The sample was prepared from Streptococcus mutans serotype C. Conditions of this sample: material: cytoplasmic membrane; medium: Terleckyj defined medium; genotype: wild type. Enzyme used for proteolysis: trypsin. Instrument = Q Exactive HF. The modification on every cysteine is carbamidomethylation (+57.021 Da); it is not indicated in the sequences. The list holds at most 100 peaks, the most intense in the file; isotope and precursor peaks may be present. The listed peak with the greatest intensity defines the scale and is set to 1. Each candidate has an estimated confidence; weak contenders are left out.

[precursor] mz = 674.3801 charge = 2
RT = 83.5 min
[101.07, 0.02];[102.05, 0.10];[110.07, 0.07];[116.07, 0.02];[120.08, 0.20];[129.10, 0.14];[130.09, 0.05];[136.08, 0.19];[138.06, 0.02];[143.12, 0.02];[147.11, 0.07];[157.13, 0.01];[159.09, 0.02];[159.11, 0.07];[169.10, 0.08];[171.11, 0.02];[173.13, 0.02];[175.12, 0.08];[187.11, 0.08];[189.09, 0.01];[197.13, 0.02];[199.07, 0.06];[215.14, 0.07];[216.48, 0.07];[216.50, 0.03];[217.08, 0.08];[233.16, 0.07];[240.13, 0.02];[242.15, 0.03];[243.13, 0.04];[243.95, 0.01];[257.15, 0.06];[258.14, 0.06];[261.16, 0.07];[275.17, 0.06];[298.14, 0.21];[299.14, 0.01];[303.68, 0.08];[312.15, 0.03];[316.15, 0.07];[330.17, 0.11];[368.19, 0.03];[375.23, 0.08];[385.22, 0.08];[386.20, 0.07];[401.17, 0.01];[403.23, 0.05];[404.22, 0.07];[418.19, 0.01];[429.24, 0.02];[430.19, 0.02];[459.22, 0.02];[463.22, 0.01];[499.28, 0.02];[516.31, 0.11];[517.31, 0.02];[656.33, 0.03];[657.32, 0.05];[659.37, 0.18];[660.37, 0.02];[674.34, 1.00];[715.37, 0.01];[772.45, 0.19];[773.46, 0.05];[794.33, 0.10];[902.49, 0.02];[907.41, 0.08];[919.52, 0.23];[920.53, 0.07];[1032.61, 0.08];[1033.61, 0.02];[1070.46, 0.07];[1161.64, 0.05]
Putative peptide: SVEIKAMLELSK
How sure: probable, 90%
Alternative assignments: n/a
Mods: none
Elemental formula: C59H106N14O19S
Intensity explained: 28%
Bond coverage: 4 of 11
Observed mass: 1346.746 Da
Peak assignments: 102.05: immonium E | 129.10: y1-H2O+ | 130.09: y1-NH3+ | 147.11: y1+ | 159.11: a2+ | 169.10: b2-H2O+ | 187.11: b2+ | 298.14: b3-H2O+ | 299.14: b3-H2O+ iso1 | 312.15: internal ELS-H2O | 316.15: b3+ | 330.17: internal ELS | 429.24: b4+ | 902.49: y8-NH3+ | 919.52: y8+ | 920.53: y8+ iso1 | 1032.61: y9+ | 1033.61: y9+ iso1 | 1161.64: y10+